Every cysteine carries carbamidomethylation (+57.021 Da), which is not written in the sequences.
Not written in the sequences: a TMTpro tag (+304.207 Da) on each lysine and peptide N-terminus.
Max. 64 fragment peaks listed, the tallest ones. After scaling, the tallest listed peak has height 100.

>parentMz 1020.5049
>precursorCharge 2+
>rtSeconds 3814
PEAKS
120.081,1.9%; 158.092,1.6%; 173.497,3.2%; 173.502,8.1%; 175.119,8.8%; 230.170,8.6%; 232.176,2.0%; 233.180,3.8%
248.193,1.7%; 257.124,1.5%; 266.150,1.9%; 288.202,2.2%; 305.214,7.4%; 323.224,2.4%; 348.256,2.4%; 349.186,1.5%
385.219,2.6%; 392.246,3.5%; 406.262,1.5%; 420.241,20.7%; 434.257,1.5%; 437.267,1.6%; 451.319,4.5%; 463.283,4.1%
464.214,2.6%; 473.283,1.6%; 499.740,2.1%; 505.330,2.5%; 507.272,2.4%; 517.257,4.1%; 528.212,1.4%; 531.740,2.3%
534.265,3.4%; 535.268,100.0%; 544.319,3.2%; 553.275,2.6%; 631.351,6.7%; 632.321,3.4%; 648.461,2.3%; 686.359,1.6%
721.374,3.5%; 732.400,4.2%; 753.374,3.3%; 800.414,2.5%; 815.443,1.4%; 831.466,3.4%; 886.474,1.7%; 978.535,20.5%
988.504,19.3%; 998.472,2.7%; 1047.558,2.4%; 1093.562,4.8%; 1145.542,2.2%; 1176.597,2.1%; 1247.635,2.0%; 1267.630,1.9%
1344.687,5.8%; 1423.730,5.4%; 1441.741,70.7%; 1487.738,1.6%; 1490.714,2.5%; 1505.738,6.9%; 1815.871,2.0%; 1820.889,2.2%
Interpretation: DDPPAM[Oxidation]DFVTSAANLR
Chance of being right: 99%
Modifications: oxidation on M6
Elemental formula: C81[13C]7H139N21[15N]2O30S
Error: -0.1 ppm
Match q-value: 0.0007
From protein: SUMO-activating enzyme subunit 2 (Uba2, B1WC32)
Species: Rattus norvegicus
Neutral mass: 2038.995 Da
Order taken from the database: P4-A5, A13-N14
Ions assigned: 120.081 immonium F; 158.092 y1-NH3; 175.119 y1; 257.124 int AAN; 266.150 int PPA; 288.202 y2; 305.214 cleaved tag; 385.219 y3-NH3; 392.246 a1; 420.241 b1; 473.283 y4; 507.272 a2; 517.257 b2-H2O; 528.212 int PPAM[Oxidation]D; 535.268 b2; 544.319 y5; 631.351 y6; 632.321 b3; 721.374 y14-CH4SO^2; 732.400 y7; 753.374 y14^2; 800.414 b5; 831.466 y8; 978.535 y9; 988.504 precursor-CH4SO^2; 998.472 b7-CH4SO; 1093.562 y10; 1145.542 b8-CH4SO; 1176.597 y11-CH4SO; 1247.635 y12-CH4SO; 1344.687 y13-CH4SO; 1441.741 y14-CH4SO; 1487.738 y14-H2O; 1505.738 y14

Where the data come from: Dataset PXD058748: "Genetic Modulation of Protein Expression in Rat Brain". The sample was sourced from Rattus norvegicus. Sample details: material: whole brain. enzyme=trypsin. Recorded with HCD fragmentation (instrument: Orbitrap Fusion).